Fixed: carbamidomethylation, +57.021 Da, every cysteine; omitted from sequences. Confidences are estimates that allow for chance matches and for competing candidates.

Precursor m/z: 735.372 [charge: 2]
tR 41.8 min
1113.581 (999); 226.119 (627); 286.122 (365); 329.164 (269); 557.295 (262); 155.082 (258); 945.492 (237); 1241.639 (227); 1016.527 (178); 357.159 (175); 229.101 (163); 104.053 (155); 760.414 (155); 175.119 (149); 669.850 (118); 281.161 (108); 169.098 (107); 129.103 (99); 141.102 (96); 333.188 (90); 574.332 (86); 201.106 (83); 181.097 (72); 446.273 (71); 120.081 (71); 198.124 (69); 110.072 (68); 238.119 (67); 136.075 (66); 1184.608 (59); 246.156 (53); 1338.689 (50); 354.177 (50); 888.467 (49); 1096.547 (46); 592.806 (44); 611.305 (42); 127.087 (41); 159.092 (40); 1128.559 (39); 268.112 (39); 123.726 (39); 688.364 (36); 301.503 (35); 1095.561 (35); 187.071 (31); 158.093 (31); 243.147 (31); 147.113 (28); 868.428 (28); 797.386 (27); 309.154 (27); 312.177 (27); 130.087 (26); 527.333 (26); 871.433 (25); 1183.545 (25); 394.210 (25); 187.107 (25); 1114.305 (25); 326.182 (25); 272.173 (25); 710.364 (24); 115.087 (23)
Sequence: MPGAPAGQWQLSAR
P(correct): 99%
Not ruled out: none close
Chemical formula: C64H100N20O18S
Explained intensity: 81%
Bond coverage: 13 of 13
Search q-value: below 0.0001
Residues whose order the peaks leave open: none
Ion assignments: y1 (175.119) | y2 (246.156) | y3 (333.188) | y4 (446.273) | y5 (574.332) | y6 (760.414) | y7 (888.467) | y8 (945.492) | y9 (1016.527) | y10 (1113.581) | y10++ (557.295) | y11 (1184.608) | y12 (1241.639) | y13 (1338.689) | y13++ (669.850) | b2 (229.101) | b3 (286.122) | b4 (357.159) | y1-NH3 (158.093) | y10-H2O (1095.561) | y10-NH3 (1096.547) | b3-H2O (268.112) | a2 (201.106) | a4 (329.164) | int(PG-CO) (127.087) | int(AP-CO) (141.102) | int(PG) (155.082) | int(AP) (169.098) | int(PGA) (226.119) | int(PAGQ) (354.177) | int(PGAPA) (394.210) | M immonium (104.053) | W immonium (159.092)

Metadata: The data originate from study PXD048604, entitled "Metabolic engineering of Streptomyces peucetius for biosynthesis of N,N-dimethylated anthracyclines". Organism(s): Streptomyces peucetius subsp. caesius. Proteins were digested with trypsin. The fragmentation method was HCD, and the measurements were made on Q Exactive HF.